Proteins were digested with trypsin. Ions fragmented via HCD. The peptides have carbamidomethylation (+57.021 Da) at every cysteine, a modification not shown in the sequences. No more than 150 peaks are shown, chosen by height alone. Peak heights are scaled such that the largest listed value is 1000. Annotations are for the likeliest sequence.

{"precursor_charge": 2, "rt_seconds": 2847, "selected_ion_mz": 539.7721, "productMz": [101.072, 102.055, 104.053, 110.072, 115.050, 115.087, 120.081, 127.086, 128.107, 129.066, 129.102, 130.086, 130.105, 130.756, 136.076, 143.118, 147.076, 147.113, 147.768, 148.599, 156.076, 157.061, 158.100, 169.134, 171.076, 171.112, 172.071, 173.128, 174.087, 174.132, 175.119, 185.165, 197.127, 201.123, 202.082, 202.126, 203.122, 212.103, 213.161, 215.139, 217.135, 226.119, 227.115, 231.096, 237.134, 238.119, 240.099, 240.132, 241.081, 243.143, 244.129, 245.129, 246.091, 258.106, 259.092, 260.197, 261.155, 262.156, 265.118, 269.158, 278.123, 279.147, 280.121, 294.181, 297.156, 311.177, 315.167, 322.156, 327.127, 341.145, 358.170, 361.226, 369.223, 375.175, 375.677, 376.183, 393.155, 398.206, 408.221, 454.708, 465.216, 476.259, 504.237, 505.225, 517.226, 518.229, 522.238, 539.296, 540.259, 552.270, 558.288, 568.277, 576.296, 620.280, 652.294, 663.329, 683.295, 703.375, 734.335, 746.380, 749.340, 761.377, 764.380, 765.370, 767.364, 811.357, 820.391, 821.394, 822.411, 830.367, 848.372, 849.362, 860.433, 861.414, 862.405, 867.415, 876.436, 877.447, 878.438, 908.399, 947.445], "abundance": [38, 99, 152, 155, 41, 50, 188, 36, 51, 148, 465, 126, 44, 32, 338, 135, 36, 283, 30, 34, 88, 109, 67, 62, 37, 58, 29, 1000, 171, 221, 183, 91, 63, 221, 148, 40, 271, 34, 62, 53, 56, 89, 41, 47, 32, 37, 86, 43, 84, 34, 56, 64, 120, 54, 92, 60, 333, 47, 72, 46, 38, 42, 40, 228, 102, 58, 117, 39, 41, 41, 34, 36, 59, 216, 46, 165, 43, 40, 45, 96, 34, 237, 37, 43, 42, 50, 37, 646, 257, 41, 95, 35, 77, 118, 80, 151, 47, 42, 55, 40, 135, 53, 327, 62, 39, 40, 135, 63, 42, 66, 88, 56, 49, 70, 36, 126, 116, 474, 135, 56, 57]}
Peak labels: 129.10 is y1-H2O, 261.16 is y2, 764.38 is y7, 147.11 is y1, 174.09 is a2, 376.18 is y3, 663.33 is y6, 202.08 is b2, 130.09 is y1-NH3, 315.17 is b3, 297.16 is b3-H2O, 558.29 is y5-H2O, 576.30 is y5, 244.13 is y2-NH3, 860.43 is y8-NH3, 130.11 is y1-H2O M+1, 398.21 is b4-H2O, 243.14 is y2-H2O, 358.17 is y3-H2O
Assignment: NSLTSSLDNK 99%
Monoisotopic mass: 1077.5302 Da; Explained intensity: 22%; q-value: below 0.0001; Order not fixed by the main ion series: N1-S2, S6-L7